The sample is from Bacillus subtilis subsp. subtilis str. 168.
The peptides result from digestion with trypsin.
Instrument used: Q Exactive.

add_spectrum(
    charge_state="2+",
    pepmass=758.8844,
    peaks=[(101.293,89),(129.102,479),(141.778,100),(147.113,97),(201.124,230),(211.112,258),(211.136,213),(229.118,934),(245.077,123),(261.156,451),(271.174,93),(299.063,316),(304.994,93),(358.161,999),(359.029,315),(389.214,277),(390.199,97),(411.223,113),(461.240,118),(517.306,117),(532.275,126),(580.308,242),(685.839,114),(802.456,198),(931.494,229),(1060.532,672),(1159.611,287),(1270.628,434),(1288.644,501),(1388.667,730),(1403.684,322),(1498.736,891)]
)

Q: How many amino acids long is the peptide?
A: Number of residues: 13.

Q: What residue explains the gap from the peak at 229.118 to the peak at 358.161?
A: gap=129.043; residue=glutamate (E); residue mass=129.043

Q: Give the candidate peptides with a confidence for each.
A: LDEVEEERKGANK
ID confidence: 99%

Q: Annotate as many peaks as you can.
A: 358.161 -> b3, 229.118 -> b2, 1060.532 -> y9, 1288.644 -> y11, 129.102 -> y1-H2O, 261.156 -> y2, 1270.628 -> y11-H2O, 1403.684 -> y12, 1159.611 -> y10, 389.214 -> y4, 211.112 -> b2-H2O, 580.308 -> y10++, 201.124 -> a2, 931.494 -> y8, 802.456 -> y7, 245.077 -> internal-DE, 517.306 -> y5, 685.839 -> b12++, 147.113 -> y1